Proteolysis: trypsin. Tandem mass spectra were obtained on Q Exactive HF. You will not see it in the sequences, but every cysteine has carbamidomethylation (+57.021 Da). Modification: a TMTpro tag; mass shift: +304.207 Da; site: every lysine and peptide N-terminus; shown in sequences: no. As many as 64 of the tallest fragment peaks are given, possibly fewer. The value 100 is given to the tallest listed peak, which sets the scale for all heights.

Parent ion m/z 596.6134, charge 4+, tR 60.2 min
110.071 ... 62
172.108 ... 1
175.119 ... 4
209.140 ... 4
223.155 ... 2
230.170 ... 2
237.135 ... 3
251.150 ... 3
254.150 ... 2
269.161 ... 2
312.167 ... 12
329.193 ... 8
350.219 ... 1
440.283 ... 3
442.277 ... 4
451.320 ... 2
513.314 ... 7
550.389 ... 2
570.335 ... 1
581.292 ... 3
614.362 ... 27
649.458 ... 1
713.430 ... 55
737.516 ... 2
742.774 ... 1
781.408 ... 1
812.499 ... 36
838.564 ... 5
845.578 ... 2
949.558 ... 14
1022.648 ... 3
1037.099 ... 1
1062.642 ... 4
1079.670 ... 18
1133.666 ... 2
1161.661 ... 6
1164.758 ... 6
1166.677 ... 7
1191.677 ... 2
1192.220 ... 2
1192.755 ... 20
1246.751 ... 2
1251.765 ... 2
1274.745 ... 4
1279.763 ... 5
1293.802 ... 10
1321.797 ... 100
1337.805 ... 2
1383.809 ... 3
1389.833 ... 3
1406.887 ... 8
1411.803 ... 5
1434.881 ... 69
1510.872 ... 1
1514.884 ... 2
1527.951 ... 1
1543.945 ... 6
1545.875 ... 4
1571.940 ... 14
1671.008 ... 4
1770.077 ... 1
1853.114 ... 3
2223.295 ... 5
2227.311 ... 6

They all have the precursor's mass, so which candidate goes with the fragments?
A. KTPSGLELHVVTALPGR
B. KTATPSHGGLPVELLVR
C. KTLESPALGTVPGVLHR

Choice A (KTPSGLELHVVTALPGR). Matched b and y fragment ions: 21 for A, 4 for B and 5 for C.

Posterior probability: 0.99
Assignments:
imm(H) 110.071
y1 175.119
internal-HV-CO 209.140
internal-LH-CO 223.155
internal-HV 237.135
internal-LH 251.150
y3-NH3 312.167
y3 329.193
internal-LHV 350.219
y4 442.277
y5 513.314
y6 614.362
y7 713.430
b1 737.516
y8 812.499
b2 838.564
y9 949.558
b4 1022.648
y10 1062.642
b5 1079.670
a6 1164.758
y11 1191.677
precursor++ 1192.220
b6 1192.755
a7 1293.802
b7 1321.797
a8 1406.887
b8 1434.881
a9 1543.945
y15 1545.875
b9 1571.940
b10 1671.008
b11 1770.077
b12-H2O 1853.114